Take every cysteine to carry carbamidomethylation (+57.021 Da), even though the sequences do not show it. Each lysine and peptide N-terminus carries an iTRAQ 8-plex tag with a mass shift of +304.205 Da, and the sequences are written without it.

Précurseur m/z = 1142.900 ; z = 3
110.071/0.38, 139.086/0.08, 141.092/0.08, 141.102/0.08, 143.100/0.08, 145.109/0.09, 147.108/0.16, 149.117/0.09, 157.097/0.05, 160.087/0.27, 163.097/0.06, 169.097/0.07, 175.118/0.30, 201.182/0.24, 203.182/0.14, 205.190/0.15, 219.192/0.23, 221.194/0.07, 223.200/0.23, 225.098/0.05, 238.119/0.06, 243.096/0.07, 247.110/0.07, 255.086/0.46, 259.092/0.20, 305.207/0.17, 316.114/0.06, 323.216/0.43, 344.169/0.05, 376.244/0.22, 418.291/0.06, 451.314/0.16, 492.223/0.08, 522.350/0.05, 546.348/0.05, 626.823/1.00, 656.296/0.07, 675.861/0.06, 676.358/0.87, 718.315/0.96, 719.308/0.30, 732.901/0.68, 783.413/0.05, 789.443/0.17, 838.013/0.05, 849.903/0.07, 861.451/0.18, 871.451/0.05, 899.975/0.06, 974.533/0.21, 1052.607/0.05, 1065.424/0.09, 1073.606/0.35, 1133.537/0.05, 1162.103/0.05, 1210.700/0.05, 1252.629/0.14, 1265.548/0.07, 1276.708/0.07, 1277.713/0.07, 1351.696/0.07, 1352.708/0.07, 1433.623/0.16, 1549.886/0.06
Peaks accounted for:
175.118  y1
492.223  y4
718.315  y6
1065.424  y9
1265.548  y11
1433.623  y13
376.244  b1
323.216  b3²⁺
1252.629  b8
626.823  b8²⁺
1351.696  b9
676.358  b9²⁺
732.901  b10²⁺
789.443  b11²⁺
141.102  internal PA-CO
169.097  internal PA
259.092  internal EE
316.114  internal EEG
1352.708  b9 isotope
Peptide: ALREEGYEVILVNSNPASIMTDPEMADR at M+2
Assignment confidence: about even, 45%
Could also be: ALREEGYEVILVN[+0.9840]SNPASIMTDPEMADR at M+1 [less likely, 30%]; ALREEGYEVILVNSN[+0.9840]PASIMTDPEMADR at M+1 [less likely, 20%]
A deamidated peptide is hard to tell from a heavier isotope of the unmodified one.
From protein: Carbamoyl phosphate synthase large chain (pyrA, B0JWX7)
Species: Microcystis aeruginosa

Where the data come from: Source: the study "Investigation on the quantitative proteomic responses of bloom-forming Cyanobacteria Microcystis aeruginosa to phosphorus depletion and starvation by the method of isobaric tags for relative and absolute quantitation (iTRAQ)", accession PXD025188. The sample analysed here came from Microcystis aeruginosa. The study asks how phosphorus limitation changes the proteome of the bloom-forming cyanobacterium Microcystis aeruginosa FACHB-905 and its microcystin production. Cultures were grown for 7 days at 5.4, 0.054 or 0 mg/L phosphorus, and biological replicates were combined in one 8-plex iTRAQ experiment. The runs are the 15 SCX fractions of that single labelled mixture. Cells ground in liquid nitrogen, TCA/acetone precipitation, SDT lysis, FASP trypsin digestion, 8-plex iTRAQ labelling, pooled, SCX fractionation into 15 fractions, C18 nanoLC-MS/MS (60 min) on Q Exactive, positive mode, top-10 HCD. Conditions of this sample: strain: FACHB-905; material: cells; medium: BG-11 with varied phosphorus; time: 7 days; mixed conditions: phosphorus 5.4 mg/L (2 replicates), 0.054 mg/L (3 replicates), 0 mg/L (3 replicates); fraction: SCX fraction 8. The peptides come from proteins digested with trypsin. For these measurements the instrument was Q Exactive HF and fragmentation was done by HCD.